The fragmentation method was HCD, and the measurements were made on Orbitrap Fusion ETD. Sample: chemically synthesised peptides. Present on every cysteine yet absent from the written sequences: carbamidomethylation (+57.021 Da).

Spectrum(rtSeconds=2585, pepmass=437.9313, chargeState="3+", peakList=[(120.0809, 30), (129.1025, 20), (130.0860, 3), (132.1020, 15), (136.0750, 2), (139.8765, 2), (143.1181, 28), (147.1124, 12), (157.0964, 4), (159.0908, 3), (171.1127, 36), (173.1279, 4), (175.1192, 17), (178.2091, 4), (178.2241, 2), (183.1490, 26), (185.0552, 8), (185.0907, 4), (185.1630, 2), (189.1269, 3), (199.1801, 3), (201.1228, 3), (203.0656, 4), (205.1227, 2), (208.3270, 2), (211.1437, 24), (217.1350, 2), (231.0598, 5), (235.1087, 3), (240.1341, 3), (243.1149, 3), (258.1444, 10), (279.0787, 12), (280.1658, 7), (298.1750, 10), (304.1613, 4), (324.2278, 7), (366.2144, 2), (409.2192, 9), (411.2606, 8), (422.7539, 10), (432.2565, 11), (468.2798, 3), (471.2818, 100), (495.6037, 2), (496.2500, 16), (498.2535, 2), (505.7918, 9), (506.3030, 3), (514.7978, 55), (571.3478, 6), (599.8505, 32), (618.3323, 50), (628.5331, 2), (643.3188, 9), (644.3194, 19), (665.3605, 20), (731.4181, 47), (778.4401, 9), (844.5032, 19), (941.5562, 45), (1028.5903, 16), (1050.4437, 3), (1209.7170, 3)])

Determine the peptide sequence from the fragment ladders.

The precursor has m/z 437.9313 and charge 3+, which gives a neutral mass of 1310.772 Da.

y ions in order from the C-terminus, measured from water plus a proton (19.018):
y1 175.1192: +156.1014 = R
y2 304.1613: +129.0421 = E
y3 432.2565: +128.0952 = K
y4 618.3323: +186.0758 = W
y5 731.4181: +113.0858 = L/I
y6 844.5032: +113.0851 = L/I
y7 941.5562: +97.0530 = P
y8 1028.5903: +87.0341 = S
Remaining mass between the last y ion and MH+: 283.19 = a gap of unknown composition

b-ion ladder, read starting at the N-terminus, from a single proton (1.007):
b2 171.1127: +170.1054 = a gap (could be A + V, or G + L/I, in either order)
b 468.2798: +297.1671 = a gap of unknown composition

From b 171.1127, y 1028.5903 and the neutral mass: 113.08 = L/I

Together the steps give <170.1054>LSPLLWKER, with each open stretch written as its mass. Mass does not tell L from I, so L stands for either.

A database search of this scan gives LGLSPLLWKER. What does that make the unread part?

170.1054 = LG (calculated 170.106)
Total: 1310.771 Da calculated, 1310.772 Da from the precursor.

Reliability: 0.99
Assigned peaks: 143.12 [a(2)] | 157.10 [int. SP-CO] | 159.09 [imm. W] | 171.11 [b(2)] | 173.13 [int. LS-CO] | 175.12 [y(1)] | 183.15 [int. PL-CO] | 185.09 [int. SP] | 201.12 [int. LS] | 211.14 [int. PL] | 240.13 [int. KE-H2O] | 258.14 [int. KE] | 280.17 [int. LSP-H2O] | 298.18 [int. LSP] | 304.16 [y(2)] | 324.23 [int. PLL] | 366.21 [y(5)(2+)] | 411.26 [int. LSPL] | 422.75 [y(6)(2+)] | 432.26 [y(3)] | 468.28 [b(5)] | 471.28 [y(7)(2+)] | 505.79 [y(8)-H2O(2+)] | 514.80 [y(8)(2+)] | 599.85 [y(10)(2+)] | 618.33 [y(4)] | 731.42 [y(5)] | 844.50 [y(6)] | 941.56 [y(7)] | 1028.59 [y(8)]